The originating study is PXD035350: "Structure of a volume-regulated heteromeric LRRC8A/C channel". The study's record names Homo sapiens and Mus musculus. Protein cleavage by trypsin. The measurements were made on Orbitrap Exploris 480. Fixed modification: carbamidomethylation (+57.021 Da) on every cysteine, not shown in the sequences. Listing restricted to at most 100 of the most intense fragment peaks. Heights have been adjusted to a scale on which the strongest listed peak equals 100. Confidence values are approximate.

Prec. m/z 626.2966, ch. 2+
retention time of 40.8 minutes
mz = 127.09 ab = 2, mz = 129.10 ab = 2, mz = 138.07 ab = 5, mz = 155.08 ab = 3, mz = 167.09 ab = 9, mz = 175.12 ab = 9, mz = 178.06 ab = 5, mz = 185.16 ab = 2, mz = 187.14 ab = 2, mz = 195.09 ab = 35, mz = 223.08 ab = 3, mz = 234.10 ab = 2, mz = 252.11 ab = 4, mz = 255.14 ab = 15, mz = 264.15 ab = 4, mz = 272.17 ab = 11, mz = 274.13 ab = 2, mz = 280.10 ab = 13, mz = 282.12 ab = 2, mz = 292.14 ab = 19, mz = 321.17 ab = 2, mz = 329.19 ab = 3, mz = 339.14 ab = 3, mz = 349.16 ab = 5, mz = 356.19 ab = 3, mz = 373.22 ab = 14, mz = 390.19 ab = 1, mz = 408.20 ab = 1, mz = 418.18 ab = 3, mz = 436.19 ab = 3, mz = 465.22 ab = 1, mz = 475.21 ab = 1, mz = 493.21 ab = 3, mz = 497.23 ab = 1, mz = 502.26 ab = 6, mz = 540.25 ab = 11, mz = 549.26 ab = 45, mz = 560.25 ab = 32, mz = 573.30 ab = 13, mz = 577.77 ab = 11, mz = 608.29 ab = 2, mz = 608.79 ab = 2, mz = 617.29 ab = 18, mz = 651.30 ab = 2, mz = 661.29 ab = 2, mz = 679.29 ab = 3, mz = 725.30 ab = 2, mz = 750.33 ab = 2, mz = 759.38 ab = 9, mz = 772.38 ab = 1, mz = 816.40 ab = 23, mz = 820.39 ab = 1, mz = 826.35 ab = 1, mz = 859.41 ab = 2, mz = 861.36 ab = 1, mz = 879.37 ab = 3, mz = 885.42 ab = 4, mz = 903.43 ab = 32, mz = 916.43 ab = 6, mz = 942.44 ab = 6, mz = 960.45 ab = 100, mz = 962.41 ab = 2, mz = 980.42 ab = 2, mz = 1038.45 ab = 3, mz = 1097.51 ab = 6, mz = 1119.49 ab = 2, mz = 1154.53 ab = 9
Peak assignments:
y1 +R 175.12
y2 +P 272.17
y3 +T 373.22
y4 +E 502.26
y5 +A 573.30
y6 +W 759.38
y7 +G 816.40
y8 +S 903.43
y9 +G 960.45
y10 +H 1097.51
y10 2+ 549.26
y11 +G 1154.53
y11 2+ 577.77
b2 +PG 155.08
b3 +H 292.14
b4 +G 349.16
b5 +S 436.19
b6 +G 493.21
b7 +W 679.29
b8 +A 750.33
b9 +E 879.37
b10 +T 980.42
y2-NH3 255.14
y3-NH3 356.19
y8-H2O 885.42
y9-H2O 942.44
y10-H2O 2+ 540.25
b3-H2O 274.13
b5-H2O 418.18
b6-H2O 475.21
b7-H2O 661.29
b9-H2O 861.36
b10-H2O 962.41
a2 127.09
a3 264.15
a4 321.17
a5 408.20
a6 465.22
a7 651.30
prec-H2O 2+ 617.29
internal GH-CO 167.09
internal GH 195.09
internal GHG 252.11
internal HGS 282.12
internal GHGS 339.14
Proposed peptide: PGHGSGWAETPR
Reliability: 0.99
Modified residues: none | Formula: C54H78N18O17 | Bonds covered: 11 of 11 | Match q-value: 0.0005 | Precursor neutral mass: 1250.579 Da | Termini: one end was not made by the enzyme | Residues whose order the peaks leave open: none